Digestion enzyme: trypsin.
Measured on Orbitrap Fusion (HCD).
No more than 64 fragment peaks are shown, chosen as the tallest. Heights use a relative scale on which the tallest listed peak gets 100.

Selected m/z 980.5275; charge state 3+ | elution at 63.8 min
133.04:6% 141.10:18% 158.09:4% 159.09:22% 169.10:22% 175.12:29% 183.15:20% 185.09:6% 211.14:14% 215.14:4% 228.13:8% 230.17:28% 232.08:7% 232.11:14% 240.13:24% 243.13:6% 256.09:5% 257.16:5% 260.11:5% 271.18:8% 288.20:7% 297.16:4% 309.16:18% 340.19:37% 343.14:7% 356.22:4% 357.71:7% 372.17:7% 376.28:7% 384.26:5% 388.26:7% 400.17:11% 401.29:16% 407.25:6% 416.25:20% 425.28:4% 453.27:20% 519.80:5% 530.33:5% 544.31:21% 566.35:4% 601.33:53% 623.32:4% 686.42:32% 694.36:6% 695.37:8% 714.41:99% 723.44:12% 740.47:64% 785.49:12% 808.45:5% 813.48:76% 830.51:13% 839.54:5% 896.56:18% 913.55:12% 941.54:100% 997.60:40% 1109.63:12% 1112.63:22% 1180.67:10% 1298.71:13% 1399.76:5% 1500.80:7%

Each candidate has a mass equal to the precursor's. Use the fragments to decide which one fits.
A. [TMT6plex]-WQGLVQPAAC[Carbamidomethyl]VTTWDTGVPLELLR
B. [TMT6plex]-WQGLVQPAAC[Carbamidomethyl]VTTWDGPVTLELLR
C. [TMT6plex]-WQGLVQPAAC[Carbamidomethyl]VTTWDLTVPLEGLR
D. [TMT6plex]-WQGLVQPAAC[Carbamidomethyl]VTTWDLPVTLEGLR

A
Matched b and y ions stand at 20 for A, 17 for B, 15 for C and 15 for D.

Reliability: 99%
Peak labels:
imm(C(cam)) 133.04
int PA-CO 141.10
y1-NH3+ 158.09
imm(W) 159.09
int PA 169.10
y1+ 175.12
int PL-CO 183.15
int PL 211.14
int LE-CO 215.14
int VQ 228.13
whole tag 230.17
int AC[Carbamidomethyl] 232.08
int C[Carbamidomethyl]V-CO 232.11
int PAA 240.13
int LE 243.13
int C[Carbamidomethyl]V 260.11
y2-NH3+ 271.18
y2+ 288.20
int QPA 297.16
int PLE 340.19
int LEL 356.22
y3-NH3+ 384.26
a1+ 388.26
int PAAC[Carbamidomethyl] 400.17
y3+ 401.29
b1+ 416.25
int PLEL 453.27
y4+ 530.33
b2+ 544.31
int PLELL 566.35
b3+ 601.33
a4+ 686.42
b4+ 714.41
y6-NH3+ 723.44
y6+ 740.47
a5+ 785.49
b5+ 813.48
y7+ 839.54
y8+ 896.56
a6+ 913.55
b6+ 941.54
y9+ 997.60
b8+ 1109.63
y10+ 1112.63
b9+ 1180.67
y11+ 1298.71
y12+ 1399.76
y13+ 1500.80